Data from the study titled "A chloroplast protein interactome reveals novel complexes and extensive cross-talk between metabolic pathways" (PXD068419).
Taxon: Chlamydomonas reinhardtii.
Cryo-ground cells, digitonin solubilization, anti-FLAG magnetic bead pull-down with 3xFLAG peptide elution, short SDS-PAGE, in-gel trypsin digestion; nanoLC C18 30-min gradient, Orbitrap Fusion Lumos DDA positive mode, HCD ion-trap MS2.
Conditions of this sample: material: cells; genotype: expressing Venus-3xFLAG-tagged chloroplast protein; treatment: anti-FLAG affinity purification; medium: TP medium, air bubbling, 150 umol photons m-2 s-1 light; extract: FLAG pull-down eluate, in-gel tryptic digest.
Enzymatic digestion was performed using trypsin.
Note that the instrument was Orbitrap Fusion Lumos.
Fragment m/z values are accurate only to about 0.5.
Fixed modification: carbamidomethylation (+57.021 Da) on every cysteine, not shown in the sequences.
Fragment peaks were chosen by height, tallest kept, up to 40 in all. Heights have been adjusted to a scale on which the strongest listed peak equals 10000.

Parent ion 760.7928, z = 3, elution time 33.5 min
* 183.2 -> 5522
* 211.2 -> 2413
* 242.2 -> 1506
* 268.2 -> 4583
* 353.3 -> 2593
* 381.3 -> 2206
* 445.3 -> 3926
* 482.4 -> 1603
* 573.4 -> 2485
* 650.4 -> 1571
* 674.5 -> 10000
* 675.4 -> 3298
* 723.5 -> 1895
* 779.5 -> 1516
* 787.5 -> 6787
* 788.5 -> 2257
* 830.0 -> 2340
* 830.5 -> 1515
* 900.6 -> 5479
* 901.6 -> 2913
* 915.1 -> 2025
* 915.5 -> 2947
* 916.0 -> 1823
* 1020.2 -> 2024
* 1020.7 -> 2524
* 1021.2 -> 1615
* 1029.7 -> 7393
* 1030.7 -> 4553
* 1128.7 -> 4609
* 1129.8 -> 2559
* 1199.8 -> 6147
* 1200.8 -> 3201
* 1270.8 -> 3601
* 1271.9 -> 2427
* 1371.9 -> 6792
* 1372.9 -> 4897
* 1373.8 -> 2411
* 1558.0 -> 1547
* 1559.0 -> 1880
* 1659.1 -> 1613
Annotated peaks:
445.3	y4
573.4	y5 +K
674.5	y6 +T
787.5	y7 +I
900.6	y8 +L
1029.7	y9 +E
1128.7	y10 +V
1199.8	y11 +A
1270.8	y12 +A
1371.9	y13 +T
1558.0	y15 +SV
779.5	y15++
1659.1	y16 +T
830.0	y16++
915.1	y18++ +GL
1020.2	y20++ +PL
242.2	b2 +IK
723.5	b7
353.3	b7-H2O++
675.4	y6 13C
788.5	y7 13C
901.6	y8 13C
1030.7	y9 13C
1129.8	y10 13C
1200.8	y11 13C
1271.9	y12 13C
1372.9	y13 13C
Best match: IKPLGLTSVTAAVELITKGNVR (confident)
Modifications: none
Formula: C102H182N28O30
Theoretical neutral mass: 2279.3577 Da
Precursor mass error: -0.5 ppm
Share of listed intensity explained: 75%
Bond coverage: 14 of 21
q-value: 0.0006
Neutral mass: 2279.357 Da
Order taken from the database: I1-K2, P3-L4, G5-L6, S8-V9, G19-R22